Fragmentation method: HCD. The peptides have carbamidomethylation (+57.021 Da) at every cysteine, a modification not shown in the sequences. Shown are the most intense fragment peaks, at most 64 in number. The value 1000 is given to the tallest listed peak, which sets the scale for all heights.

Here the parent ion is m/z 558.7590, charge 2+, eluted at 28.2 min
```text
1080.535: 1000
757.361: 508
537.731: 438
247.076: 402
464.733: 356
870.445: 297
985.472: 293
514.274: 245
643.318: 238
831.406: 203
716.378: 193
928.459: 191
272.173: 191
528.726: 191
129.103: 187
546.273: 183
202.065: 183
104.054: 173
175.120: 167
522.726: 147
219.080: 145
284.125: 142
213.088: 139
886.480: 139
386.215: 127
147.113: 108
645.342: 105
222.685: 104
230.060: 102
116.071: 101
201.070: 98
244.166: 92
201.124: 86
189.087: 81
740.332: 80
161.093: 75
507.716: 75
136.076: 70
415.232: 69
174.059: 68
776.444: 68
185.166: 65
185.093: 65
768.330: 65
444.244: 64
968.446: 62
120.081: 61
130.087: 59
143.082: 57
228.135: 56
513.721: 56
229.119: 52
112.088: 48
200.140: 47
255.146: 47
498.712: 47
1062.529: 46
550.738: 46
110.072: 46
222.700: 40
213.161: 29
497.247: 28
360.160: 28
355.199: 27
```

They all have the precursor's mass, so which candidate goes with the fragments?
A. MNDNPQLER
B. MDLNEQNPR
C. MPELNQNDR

The answer is B, MDLNEQNPR.

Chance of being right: 99%
Ion assignments: immonium M at 104.054; immonium R-NH3 at 112.088; y1 at 175.120; a2 at 219.080; b2 at 247.076; y2-NH3 at 255.146; y2 at 272.173; b3 at 360.160; y3 at 386.215; y4-NH3 at 497.247; y4 at 514.274; y5 at 643.318; y6-NH3 at 740.332; y6 at 757.361; y7 at 870.445; y8-NH3 at 968.446; y8 at 985.472